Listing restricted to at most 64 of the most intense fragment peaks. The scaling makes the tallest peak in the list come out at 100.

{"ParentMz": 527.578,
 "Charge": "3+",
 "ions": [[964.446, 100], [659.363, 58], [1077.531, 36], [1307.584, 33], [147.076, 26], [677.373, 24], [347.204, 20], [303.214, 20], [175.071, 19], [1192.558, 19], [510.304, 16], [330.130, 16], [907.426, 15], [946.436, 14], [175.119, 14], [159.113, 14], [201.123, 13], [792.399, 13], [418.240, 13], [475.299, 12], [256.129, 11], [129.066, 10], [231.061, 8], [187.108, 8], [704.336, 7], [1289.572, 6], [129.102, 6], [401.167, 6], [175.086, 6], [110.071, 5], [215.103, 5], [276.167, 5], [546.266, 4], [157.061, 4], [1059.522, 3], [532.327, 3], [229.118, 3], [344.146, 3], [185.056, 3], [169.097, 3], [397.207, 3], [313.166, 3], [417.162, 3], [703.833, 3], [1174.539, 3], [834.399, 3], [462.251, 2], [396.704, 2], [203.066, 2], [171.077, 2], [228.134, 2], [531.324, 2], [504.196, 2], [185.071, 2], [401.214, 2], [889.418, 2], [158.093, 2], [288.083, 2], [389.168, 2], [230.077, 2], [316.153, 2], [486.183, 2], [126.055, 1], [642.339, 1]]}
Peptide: no peptide assigned

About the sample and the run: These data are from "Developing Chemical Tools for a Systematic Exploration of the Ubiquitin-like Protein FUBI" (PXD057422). Organism of origin: Homo sapiens. The sample: strain: HEK293T; material: cell lysate pulldown; extract: neutravidin affinity pulldown. Cleavage enzyme: trypsin. The data come from Orbitrap Exploris 480. Processing: isotope clusters collapsed and converted to charge 1; other peaks left as measured.